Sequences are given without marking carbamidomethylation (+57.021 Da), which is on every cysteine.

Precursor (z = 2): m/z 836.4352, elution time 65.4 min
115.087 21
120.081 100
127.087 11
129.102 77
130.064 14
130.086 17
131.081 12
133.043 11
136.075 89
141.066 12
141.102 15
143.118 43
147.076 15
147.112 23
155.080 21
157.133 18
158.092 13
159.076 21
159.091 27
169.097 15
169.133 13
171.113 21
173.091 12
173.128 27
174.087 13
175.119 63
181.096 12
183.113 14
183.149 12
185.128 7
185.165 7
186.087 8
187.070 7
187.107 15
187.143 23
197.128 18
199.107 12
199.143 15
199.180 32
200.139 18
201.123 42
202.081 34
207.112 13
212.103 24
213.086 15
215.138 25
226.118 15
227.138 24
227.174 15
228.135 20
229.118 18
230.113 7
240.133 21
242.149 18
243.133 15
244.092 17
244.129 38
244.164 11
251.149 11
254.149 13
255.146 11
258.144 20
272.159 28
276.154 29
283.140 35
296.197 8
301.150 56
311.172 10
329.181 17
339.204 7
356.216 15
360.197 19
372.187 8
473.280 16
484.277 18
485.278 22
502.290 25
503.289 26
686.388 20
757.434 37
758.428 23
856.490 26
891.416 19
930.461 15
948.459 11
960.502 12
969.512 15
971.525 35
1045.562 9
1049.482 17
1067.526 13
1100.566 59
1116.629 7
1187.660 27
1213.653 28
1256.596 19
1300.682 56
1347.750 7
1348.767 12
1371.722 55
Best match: NSVASLEDVANVLANR, confident
Mods: none; Cleavages seen: 12 of 15; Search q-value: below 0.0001; Protein's organism: Phaeodactylum tricornutum; Observed mass: 1670.856 Da; Order taken from the database: N1-S2, N11-V12, A14-N15
Explained peaks: y1-17 = 158.092, a2 = 174.087, y1 = 175.119, b2 = 202.081, internal SVA-18 = 240.133, internal ASL-18 = 254.149, internal SVA = 258.144, internal ASL = 272.159, b3-18 = 283.140, b3 = 301.150, y3 = 360.197, b4 = 372.187, y4 = 473.280, y6 = 686.388, y7 = 757.434, y8 = 856.490, y9 = 971.525, y10 = 1100.566, y11 = 1213.653, y12 = 1300.682, y13 = 1371.722

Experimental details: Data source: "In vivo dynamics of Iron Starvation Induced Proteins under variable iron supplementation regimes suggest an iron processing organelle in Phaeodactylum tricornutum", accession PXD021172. Source organism: Phaeodactylum tricornutum. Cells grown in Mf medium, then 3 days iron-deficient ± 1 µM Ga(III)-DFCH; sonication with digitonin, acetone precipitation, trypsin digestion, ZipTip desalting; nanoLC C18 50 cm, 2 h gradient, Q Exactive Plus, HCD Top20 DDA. Sample details: material: cells. The digesting enzyme was trypsin. The measurements were made on Q Exactive Plus.